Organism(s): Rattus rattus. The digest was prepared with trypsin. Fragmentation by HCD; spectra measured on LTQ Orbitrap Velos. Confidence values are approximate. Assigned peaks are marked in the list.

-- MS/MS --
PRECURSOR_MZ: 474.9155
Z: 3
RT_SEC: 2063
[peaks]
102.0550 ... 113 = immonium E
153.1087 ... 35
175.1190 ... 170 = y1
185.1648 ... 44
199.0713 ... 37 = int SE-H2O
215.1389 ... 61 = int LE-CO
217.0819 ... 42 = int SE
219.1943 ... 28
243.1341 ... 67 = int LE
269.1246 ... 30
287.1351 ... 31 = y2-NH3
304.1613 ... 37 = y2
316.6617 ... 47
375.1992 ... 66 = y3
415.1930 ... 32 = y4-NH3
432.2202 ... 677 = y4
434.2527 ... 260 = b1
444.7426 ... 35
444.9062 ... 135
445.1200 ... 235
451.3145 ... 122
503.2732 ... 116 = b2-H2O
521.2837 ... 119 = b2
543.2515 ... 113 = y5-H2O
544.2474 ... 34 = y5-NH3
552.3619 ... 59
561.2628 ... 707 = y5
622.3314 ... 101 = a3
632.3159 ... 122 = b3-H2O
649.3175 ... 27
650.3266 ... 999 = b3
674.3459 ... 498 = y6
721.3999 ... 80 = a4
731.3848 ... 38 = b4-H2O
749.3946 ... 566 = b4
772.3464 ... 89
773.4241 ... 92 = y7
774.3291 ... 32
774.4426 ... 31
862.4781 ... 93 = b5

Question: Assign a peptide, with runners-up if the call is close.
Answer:
#1 (+304.21)-ESEVLEGAER, 0.99

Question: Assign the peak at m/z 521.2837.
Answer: The annotation at m/z 521.2837 is b2, which stands for the first 2 residues (ES), charge 1+.

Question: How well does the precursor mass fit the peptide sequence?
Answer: Calculated m/z 474.9174 implies an error of -4.1 ppm.

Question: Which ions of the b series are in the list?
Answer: b1, b2, b3, b4 and b5.

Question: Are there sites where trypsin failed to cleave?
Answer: No site was missed.